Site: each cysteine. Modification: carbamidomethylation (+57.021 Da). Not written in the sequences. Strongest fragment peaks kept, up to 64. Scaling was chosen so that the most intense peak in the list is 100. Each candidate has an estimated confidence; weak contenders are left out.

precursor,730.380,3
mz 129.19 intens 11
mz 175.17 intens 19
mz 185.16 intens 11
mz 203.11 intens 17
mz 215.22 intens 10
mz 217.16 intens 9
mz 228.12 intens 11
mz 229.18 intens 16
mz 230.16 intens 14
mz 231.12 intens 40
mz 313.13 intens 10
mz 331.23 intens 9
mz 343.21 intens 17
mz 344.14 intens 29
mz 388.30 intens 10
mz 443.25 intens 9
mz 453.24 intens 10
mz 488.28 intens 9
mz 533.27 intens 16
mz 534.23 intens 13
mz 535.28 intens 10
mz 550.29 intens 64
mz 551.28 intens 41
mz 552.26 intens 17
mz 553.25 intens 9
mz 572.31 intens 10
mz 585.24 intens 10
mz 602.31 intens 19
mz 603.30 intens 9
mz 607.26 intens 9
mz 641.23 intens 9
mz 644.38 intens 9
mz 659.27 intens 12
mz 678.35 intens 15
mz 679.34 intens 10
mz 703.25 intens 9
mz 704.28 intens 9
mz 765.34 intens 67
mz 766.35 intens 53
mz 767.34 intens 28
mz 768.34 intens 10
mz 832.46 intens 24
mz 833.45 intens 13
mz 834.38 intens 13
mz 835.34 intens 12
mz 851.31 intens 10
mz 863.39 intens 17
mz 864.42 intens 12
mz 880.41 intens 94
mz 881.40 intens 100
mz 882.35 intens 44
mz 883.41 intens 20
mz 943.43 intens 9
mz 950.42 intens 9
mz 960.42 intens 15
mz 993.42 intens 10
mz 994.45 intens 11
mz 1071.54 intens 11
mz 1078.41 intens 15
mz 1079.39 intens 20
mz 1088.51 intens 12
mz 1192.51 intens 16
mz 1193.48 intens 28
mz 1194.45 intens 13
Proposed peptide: TELVESNSQLQQTETLLQK (99%)
Formula: C92H157N25O36; Calculated mass: 2188.1223 Da; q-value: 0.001; Source protein: Chromosome segregation ATPase-like protein (Tery_1497, Q115P0); Position in protein: 1001-1019; Observed mass: 2188.118 Da; Residues whose order the peaks leave open: T1-E2, N7-L10, T13-E14, T15-L16, L17-K19
Ion assignments:
388.30  y3
602.31  y5
832.46  y7
960.42  y8
1088.51  y9
231.12  b2
344.14  b3
443.25  b4
572.31  b5
659.27  b6
943.43  y8-NH3
1071.54  y9-NH3
641.23  b6-H2O
203.11  a2
603.30  y5 isotope
833.45  y7 isotope

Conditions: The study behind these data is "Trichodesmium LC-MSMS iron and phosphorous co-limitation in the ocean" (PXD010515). The sample originates from Trichodesmium erythraeum IMS101. Sample details: strain: IMS101. The enzyme used for digestion was trypsin. Run on Orbitrap Fusion. Low-resolution MS/MS; allow 0.5 m/z on fragment masses.